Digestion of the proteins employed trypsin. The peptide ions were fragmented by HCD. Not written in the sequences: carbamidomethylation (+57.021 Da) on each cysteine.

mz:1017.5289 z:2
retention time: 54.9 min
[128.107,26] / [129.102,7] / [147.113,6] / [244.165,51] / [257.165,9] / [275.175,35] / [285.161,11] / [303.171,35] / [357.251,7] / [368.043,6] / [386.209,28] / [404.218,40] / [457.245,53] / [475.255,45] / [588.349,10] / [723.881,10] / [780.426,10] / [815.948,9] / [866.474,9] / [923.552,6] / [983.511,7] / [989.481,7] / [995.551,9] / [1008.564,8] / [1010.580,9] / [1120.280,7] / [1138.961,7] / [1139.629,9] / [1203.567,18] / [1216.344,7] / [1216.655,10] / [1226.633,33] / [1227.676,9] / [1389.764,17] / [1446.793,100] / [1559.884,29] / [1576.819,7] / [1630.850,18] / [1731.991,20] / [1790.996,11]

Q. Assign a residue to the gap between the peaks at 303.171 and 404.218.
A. The two peaks differ by 101.047; this matches threonine (T), residue mass 101.048.

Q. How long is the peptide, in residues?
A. Number of residues: 18.

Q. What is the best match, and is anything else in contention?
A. [+42.0106]-LFTAIGYSESTHNLTLPK [0.99]

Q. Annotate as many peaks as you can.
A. y1+ 147.113, y2+ 244.165, y3+ 357.251, y11+ 1226.633, y15+ 1630.850, b2+ 303.171, b3+ 404.218, b4+ 475.255, y1-H2O+ 129.102, b2-H2O+ 285.161, b3-H2O+ 386.209, b4-H2O+ 457.245, a1+ 128.107, a2+ 275.175

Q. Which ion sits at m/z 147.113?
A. The annotation at m/z 147.113 is y1+, which stands for the last residue (K), charge 1+.

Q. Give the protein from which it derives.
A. Intermembrane lipid transfer protein VPS13C (VPS13C, Q709C8), residues 508 to 525.

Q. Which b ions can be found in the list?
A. b2, b3 and b4.